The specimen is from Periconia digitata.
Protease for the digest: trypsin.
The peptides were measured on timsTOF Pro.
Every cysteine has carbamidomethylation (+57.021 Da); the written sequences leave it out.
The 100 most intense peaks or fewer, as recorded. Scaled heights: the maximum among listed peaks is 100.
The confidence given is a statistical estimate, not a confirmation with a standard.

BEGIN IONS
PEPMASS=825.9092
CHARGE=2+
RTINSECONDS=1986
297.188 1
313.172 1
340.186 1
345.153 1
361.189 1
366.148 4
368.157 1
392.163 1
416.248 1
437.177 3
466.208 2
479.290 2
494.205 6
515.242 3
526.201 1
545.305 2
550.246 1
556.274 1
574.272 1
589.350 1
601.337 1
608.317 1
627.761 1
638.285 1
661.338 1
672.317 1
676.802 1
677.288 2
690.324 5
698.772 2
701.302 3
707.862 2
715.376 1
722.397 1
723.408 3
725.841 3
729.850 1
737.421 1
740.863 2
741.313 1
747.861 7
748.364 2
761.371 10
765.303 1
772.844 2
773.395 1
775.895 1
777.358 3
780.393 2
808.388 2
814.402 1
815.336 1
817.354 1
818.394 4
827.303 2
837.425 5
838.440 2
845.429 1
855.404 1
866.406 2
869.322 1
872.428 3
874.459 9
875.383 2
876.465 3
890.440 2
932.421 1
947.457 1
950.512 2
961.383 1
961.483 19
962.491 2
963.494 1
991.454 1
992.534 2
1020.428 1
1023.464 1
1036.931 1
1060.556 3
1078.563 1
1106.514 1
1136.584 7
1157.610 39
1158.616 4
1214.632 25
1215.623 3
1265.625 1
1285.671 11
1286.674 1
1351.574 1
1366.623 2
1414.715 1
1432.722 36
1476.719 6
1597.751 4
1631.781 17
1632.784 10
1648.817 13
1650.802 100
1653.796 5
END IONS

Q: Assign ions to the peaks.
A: 545.305 is y4, 761.371 is y6 +TD, 874.459 is y7 +L, 961.483 is y8 +S, 1060.556 is y9 +V, 1157.610 is y10 +P, 1214.632 is y11 +G, 1285.671 is y12 +A, 1432.722 is y13 +F, 366.148 is b3 +SMF, 437.177 is b4 +A, 494.205 is b5 +G, 690.324 is b7 +PV, 777.358 is b8 +S, 890.440 is b9 +L, 1106.514 is b11 +TD, 1414.715 is y13-H2O, 707.862 is y13-H2O^2+, 773.395 is y14-H2O^2+, 672.317 is b7-H2O, 872.428 is b9-H2O, 466.208 is a5, 1650.802 is precursor, 962.491 is y8 iso1, 963.494 is y8 iso2, 1158.616 is y10 iso1, 1286.674 is y12 iso1

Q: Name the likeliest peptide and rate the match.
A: SMFAGPVSLTDEQLR
Confidence: 0.99
Next best: n/a

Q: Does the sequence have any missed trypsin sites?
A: None were missed.

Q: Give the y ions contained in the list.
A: y4, y6, y7, y8, y9, y10, y11, y12 and y13.